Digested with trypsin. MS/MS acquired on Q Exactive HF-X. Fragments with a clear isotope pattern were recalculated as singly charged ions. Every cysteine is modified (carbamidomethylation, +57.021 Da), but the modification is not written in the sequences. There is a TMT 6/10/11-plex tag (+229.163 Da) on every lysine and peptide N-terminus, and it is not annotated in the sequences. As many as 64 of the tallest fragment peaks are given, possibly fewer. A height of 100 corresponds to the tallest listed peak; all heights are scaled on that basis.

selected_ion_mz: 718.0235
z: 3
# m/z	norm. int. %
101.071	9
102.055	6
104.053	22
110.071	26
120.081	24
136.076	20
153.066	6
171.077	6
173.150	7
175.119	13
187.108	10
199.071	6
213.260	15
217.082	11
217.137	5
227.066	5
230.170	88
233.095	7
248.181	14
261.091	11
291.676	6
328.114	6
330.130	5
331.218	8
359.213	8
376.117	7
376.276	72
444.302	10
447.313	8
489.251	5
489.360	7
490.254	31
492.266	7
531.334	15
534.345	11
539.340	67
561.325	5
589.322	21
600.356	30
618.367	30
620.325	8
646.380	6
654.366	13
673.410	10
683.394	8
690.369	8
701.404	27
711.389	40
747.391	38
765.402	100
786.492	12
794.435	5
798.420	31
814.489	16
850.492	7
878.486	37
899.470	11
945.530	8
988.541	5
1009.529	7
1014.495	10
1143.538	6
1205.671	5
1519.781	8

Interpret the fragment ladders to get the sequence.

The precursor has m/z 718.0235 and charge 3+, which gives a neutral mass of 2151.049 Da.

y ions: C-terminus first, starting mass water plus a proton (19.018):
y1 376.276: +357.258 = K(+229.16)
y2 539.340: +163.064 = Y
y3 654.366: +115.026 = D
y4 711.389: +57.023 = G
y5 798.420: +87.031 = S
y6 899.470: +101.050 = T
y7 1014.495: +115.025 = D
y8 1143.538: +129.043 = E
Difference between MH+ and the last y ion: 1008.52 = a gap, left open

b-ion ladder, read starting at the N-terminus, from a single proton (1.007):
b1 331.218: +330.211 = T with the terminal +229.16
b2 444.302: +113.084 = L/I
b3 531.334: +87.032 = S
b4 618.367: +87.033 = S
b5 765.402: +147.035 = M(+15.99)
b6 878.486: +113.084 = L/I
b7 1009.529: +131.043 = M

The peptide that matches is TLSSM(ox)IMEDTSGDYK, with a calculated mass of 2151.048 Da. The masses do not tell L from I, so that choice is not read from the ladders.

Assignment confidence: firm
Peak assignments: {"imm E": 102.055, "imm M": 104.053, "imm Y": 136.076, "DT-H2O internal": 199.071, "DT internal": 217.082, "intact tag": 230.170, "ME-CO internal": 233.095, "ME internal": 261.091, "b1": 331.218, "MED internal": 376.117, "y1": 376.276, "b2": 444.302, "b3": 531.334, "y2": 539.340, "b4-H2O": 600.356, "b4": 618.367, "y3": 654.366, "b5-CH4SO": 701.404, "y4": 711.389, "b5-H2O": 747.391, "b5": 765.402, "y5": 798.420, "b6-CH4SO": 814.489, "a6": 850.492, "b6": 878.486, "y6": 899.470, "b7-CH4SO": 945.530, "b7": 1009.529, "y7": 1014.495, "y8": 1143.538}